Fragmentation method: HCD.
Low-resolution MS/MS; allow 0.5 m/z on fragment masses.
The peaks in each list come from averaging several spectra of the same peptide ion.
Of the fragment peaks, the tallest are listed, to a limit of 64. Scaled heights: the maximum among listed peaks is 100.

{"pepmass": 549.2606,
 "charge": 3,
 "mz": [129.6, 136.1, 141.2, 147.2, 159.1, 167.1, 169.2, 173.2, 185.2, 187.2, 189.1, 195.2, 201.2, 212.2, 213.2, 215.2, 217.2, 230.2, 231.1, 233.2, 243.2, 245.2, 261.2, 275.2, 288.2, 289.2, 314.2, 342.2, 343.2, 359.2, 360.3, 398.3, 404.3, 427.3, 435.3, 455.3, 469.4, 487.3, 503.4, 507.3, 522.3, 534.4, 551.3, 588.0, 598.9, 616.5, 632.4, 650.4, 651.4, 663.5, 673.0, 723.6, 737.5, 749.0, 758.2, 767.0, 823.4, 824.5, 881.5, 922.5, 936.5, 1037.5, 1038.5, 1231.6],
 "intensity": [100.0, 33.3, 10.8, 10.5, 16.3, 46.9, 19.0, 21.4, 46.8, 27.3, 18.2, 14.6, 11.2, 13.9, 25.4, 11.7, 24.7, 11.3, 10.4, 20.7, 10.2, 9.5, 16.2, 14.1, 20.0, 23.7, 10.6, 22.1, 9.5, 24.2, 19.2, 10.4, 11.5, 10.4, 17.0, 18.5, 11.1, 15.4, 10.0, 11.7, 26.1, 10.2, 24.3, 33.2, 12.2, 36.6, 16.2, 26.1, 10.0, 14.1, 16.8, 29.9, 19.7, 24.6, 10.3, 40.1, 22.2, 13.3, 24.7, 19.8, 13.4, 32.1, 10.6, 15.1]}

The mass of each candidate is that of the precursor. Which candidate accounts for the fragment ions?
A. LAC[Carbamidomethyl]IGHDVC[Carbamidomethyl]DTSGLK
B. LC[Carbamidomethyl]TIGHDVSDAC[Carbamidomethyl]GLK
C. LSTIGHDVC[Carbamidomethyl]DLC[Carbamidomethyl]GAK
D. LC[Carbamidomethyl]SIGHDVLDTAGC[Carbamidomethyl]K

Candidate C. The matched b and y ions number 6 for A, 5 for B, 14 for C and 4 for D.

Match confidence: confident, 99%
Labelled peaks: 147.2 = y1, 173.2 = a2, 201.2 = b2, 275.2 = y3, 435.3 = y4, 588.0 = y10^2+, 616.5 = y11^2+, 663.5 = y6, 673.0 = y12^2+, 723.6 = y13^2+, 767.0 = y14^2+, 823.4 = y7 or b8, 922.5 = y8, 1037.5 = y9, 1038.5 = y9 M+1, 1231.6 = y11